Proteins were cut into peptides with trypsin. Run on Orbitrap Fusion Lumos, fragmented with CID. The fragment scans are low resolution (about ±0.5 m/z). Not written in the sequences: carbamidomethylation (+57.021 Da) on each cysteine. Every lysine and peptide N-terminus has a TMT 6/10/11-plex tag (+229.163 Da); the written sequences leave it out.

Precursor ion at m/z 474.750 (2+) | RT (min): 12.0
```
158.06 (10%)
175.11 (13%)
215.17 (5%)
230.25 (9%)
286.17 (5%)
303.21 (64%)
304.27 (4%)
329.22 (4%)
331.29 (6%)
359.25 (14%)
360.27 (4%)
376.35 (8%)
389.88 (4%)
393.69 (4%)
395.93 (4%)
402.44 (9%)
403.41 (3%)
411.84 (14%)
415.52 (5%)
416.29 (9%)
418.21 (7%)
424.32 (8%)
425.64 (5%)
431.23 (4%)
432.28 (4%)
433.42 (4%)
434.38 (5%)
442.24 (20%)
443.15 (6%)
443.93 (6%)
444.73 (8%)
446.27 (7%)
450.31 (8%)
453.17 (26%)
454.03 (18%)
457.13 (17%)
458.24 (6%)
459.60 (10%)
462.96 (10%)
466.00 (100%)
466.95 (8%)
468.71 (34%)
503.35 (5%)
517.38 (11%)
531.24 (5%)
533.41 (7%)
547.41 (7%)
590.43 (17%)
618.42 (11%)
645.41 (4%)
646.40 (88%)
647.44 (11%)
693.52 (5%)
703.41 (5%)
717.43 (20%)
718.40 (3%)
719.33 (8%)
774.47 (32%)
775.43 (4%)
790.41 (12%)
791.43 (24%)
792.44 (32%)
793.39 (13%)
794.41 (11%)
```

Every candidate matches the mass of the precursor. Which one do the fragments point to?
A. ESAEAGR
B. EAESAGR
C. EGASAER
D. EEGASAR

(A)

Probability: 0.98
Ion assignments: 175.11: y1, 303.21: y3, 432.28: y4, 503.35: y5, 590.43: y6, 359.25: b1, 446.27: b2, 517.38: b3, 646.40: b4, 717.43: b5, 774.47: b6, 215.17: y2-17, 286.17: y3-17, 331.29: a1, 618.42: a4, 466.00: precursor-18^2, 360.27: b1 iso1, 647.44: b4 iso1, 718.40: b5 iso1, 775.43: b6 iso1